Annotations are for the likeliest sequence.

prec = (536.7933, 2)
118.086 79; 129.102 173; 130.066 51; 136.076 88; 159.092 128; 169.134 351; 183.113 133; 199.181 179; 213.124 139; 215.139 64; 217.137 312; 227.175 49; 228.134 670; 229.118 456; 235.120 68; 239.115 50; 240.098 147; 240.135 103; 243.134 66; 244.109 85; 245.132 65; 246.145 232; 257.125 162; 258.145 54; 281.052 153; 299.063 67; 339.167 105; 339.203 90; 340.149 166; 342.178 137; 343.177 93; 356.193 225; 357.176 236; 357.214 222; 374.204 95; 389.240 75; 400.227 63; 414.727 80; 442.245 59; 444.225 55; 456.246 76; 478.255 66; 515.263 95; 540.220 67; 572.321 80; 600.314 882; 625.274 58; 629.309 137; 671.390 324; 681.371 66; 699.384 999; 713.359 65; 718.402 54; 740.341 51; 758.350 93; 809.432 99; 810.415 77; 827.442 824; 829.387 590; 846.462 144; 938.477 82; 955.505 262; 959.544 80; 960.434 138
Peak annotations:
m/z 118.09: y1
m/z 246.15: y2
m/z 374.20: y3
m/z 258.15: b2
m/z 357.21: b3
m/z 600.31: b5
m/z 699.38: b6
m/z 827.44: b7
m/z 955.51: b8
m/z 478.26: b8^2+
m/z 228.13: y2-H2O
m/z 229.12: y2-NH3
m/z 356.19: y3-H2O
m/z 357.18: y3-NH3
m/z 456.25: y4-NH3
m/z 240.14: b2-H2O
m/z 339.20: b3-H2O
m/z 681.37: b6-H2O
m/z 809.43: b7-H2O
m/z 810.42: b7-NH3
m/z 938.48: b8-NH3
m/z 572.32: a5
m/z 671.39: a6
m/z 244.11: int(GW)
m/z 257.13: int(QQ)
m/z 343.18: int(VGW)
m/z 442.25: int(VGWV)
m/z 159.09: imm. W
Matches:
* KEVGWVQQV | 99%
PTMs: none; Chemical formula: C49H77N13O14; Intensity explained: 61%; Source protein: Cytoglobin (CYGB, Q8WWM9); Location: 167-175
Another precursor seems to contribute: LMAEMGVHSV, 2+, precursor 537.26. Ions: b2 245.13, y3 342.18, y6 629.31, y7 758.35, y8 829.39, y9 960.43

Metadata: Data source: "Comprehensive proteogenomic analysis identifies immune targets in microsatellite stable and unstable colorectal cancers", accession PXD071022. This one is from Homo sapiens. Sample conditions: material: primary tumor tissue (large intestine); clinical group: mucinous adenocarcinoma; extract: HLA class I peptides (W6/32 immunoprecipitation). The analysis was done without digesting the sample with a protease. Instrument = Orbitrap Ascend.